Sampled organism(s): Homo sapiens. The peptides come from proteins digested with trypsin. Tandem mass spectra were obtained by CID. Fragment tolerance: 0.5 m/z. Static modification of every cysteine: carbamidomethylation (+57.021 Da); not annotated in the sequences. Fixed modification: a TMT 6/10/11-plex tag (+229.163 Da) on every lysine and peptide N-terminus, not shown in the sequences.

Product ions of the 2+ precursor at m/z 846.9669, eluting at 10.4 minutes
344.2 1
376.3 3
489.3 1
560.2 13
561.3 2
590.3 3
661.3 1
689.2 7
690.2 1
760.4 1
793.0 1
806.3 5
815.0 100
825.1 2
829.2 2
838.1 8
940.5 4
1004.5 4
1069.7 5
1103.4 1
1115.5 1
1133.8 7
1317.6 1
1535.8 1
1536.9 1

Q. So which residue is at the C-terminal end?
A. Lysine [K].

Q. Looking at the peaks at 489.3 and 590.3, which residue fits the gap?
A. The gap comes to 101.0. The residue that fits is threonine (T), residue mass 101.0.

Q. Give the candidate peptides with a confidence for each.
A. NTDEPM[Oxidation]GITLK - 99%

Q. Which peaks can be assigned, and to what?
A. 344.2 b1; 376.3 y1; 489.3 y2; 560.2 b3; 561.3 b3 13C; 590.3 y3; 689.2 b4; 690.2 b4 13C; 838.1 p-H2O(2+); 1004.5 y7; 1103.4 b8; 1317.6 b10

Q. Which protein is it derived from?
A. Peripheral plasma membrane protein CASK (CASK, O14936), residues 496 to 506.

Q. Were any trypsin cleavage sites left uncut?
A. Count: 0.